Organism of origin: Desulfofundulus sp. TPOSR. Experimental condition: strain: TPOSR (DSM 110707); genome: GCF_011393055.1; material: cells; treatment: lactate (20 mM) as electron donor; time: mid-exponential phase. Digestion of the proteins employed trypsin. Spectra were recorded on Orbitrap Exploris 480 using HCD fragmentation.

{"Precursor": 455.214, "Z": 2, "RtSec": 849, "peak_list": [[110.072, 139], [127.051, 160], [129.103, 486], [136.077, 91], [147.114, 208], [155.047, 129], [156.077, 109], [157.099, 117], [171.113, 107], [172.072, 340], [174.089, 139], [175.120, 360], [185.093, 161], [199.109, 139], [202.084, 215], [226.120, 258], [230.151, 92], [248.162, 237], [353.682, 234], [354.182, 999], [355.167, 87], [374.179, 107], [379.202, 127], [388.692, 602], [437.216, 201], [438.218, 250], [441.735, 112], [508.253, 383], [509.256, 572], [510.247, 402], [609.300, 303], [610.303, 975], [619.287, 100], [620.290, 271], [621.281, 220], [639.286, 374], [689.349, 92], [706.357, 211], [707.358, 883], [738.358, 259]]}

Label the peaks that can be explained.
147.114: y1 +K; 248.162: y2 +T; 379.202: y3 +M; 510.247: y4 +M; 639.286: y5 +E; 738.358: y6 +V; 172.072: b2 +GN; 129.103: y1-H2O; 230.151: y2-H2O; 621.281: y5-H2O; 155.047: b2-NH3

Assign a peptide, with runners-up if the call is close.
GNVEMMTK
Confidence in the match: high
Probably mixed in: GGSPTAFDR, 2+, precursor 454.22. Ions: 175.120: y1; 202.084: b3; 437.216: y3; 508.253: y4; 609.300: y5; 706.357: y6